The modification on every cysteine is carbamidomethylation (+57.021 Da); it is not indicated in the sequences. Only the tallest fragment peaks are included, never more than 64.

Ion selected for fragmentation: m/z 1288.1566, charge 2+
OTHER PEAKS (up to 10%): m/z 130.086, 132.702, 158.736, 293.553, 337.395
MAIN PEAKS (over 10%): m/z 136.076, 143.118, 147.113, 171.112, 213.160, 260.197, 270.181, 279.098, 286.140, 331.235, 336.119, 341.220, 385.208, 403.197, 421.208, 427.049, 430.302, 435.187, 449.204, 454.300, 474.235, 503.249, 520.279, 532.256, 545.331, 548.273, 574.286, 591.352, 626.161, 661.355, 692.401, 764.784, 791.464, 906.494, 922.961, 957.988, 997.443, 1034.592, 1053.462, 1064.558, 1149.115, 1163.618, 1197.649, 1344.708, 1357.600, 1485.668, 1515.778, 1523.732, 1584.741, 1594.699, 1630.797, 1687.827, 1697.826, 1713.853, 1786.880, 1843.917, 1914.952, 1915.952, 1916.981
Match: YDGIVLAGVGDGNFYKDVFDVALK
Assignment confidence: very high, 99%
Runners-up: none
Chemical formula: C120H179N27O36
Explained intensity: 73%
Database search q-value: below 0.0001
Neutral mass: 2574.299 Da
Identified fragments: 130.086 is y(1)-NH3+, 136.076 is Y immonium, 143.118 is GI-CO internal, 147.113 is y(1)+, 171.112 is GI internal, 213.160 is IV internal, 260.197 is y(2)+, 270.181 is GIV internal, 279.098 is b(2)+, 286.140 is DGI internal, 331.235 is y(3)+, 336.119 is b(3)+, 341.220 is VLAG internal, 385.208 is DGIV internal, 421.208 is a(4)+, 430.302 is y(4)+, 449.204 is b(4)+, 520.279 is a(5)+, 545.331 is y(5)+, 548.273 is b(5)+, 661.355 is b(6)+, 692.401 is y(6)+, 791.464 is y(7)+, 906.494 is y(8)+, 957.988 is y(18)++, 1034.592 is y(9)+, 1149.115 is y(22)++, 1197.649 is y(10)+, 1344.708 is y(11)+, 1515.778 is y(13)+, 1523.732 is b(15)-H2O+, 1630.797 is y(14)+, 1687.827 is y(15)+, 1786.880 is y(16)+, 1843.917 is y(17)+, 1914.952 is y(18)+, 1915.952 is y(18)+ iso1

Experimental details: Species of origin: Prevotella intermedia ATCC 25611 = DSM 20706. Digestion was done with trypsin. Tandem mass spectra were obtained on Orbitrap Fusion Lumos.